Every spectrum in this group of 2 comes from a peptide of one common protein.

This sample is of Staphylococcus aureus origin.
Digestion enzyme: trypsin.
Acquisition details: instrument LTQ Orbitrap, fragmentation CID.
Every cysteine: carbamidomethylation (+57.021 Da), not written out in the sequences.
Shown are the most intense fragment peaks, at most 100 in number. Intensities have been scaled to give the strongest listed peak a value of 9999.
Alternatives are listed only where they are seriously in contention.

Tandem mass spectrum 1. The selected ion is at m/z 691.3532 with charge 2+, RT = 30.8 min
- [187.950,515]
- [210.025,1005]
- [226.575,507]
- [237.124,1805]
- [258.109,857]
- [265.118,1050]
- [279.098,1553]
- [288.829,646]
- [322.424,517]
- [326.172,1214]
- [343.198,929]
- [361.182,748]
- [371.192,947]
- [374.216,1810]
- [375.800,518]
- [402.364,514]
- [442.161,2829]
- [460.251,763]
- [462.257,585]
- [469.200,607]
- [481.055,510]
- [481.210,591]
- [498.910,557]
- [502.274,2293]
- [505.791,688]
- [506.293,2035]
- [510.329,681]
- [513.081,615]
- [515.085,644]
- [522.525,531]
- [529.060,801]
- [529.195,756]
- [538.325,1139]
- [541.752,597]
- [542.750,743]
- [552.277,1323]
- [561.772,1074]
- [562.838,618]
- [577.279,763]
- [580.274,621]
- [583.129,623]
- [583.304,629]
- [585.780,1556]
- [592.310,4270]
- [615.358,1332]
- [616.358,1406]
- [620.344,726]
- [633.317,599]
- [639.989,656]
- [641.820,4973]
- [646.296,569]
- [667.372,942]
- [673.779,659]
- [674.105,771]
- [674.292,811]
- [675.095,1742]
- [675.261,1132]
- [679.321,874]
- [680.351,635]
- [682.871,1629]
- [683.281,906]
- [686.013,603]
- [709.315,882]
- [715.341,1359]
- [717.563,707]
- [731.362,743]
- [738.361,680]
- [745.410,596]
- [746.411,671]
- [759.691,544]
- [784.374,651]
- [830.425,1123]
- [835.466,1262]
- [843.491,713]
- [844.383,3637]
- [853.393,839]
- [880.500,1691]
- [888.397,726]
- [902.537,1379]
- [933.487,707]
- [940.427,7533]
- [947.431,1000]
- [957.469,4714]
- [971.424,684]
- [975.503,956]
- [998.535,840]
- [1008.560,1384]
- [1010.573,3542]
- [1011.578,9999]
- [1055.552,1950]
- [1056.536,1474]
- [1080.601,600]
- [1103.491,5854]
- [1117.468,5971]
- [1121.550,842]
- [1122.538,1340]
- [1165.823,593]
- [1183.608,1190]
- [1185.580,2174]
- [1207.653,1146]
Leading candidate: VPEVLEYYQNK, 0.99
Identified fragments: 326.172 b(3); 510.329 a(5); 538.325 b(5); 552.277 y(4); 641.820 y(10)^2; 667.372 b(6); 715.341 y(5); 731.362 int(PEVLEY); 830.425 b(7); 844.383 y(6); 957.469 y(7); 1056.536 y(8); 1121.550 b(9); 1185.580 y(9)

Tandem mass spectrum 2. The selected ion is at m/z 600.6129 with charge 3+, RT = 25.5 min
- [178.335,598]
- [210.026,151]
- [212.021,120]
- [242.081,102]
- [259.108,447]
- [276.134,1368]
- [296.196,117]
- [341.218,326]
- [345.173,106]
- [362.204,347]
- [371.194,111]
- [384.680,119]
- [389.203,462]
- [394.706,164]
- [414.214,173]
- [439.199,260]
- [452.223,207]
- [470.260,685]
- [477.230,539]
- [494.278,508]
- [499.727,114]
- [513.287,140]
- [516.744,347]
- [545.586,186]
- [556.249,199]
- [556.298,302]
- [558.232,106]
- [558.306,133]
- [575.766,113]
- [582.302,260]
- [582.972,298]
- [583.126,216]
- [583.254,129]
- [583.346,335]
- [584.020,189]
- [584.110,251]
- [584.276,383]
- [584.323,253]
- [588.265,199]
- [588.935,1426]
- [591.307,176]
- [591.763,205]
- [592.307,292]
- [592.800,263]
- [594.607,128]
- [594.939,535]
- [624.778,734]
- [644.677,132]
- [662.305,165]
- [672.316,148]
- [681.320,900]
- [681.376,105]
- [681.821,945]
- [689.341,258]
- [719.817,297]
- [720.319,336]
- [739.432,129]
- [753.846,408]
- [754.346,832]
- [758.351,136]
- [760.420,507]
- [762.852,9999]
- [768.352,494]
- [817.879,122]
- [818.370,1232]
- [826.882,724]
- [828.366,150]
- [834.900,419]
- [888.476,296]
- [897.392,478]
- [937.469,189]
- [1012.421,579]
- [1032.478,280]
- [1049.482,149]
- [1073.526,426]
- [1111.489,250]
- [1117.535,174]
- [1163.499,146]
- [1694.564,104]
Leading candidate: FQYIHVDEYQDTNK, 0.99
Identified fragments: 259.108 b(2)-NH3; 276.134 b(2); 345.173 b(5)^2; 362.204 y(3); 384.680 y(6)^2; 394.706 b(6)^2; 414.214 int(YIH); 439.199 b(3); 452.223 b(7)^2; 477.230 y(4); 516.744 b(8)^2; 556.249 y(9)^2; 588.265 y(5)-NH3; 594.607 precursor-H2O^3; 594.939 precursor-NH3^3; 624.778 y(10)^2; 662.305 b(10)^2; 672.316 b(5)-NH3; 681.320 y(11)^2; 681.821 y(11)^2+i; 689.341 b(5); 719.817 b(11)^2; 720.319 b(11)^2+i; 753.846 y(12)-H2O^2; 754.346 y(12)-NH3^2; 762.852 y(12)^2; 768.352 y(6); 817.879 y(13)-H2O^2; 826.882 y(13)^2; 897.392 y(7); 1012.421 y(8); 1032.478 b(8); 1111.489 y(9)

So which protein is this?
ATP-dependent DNA helicase PcrA (pcrA, P64318).

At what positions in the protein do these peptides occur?
VPEVLEYYQNK (202-212), FQYIHVDEYQDTNK (213-226).

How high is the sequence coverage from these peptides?
They cover 25 of 730 residues (3%).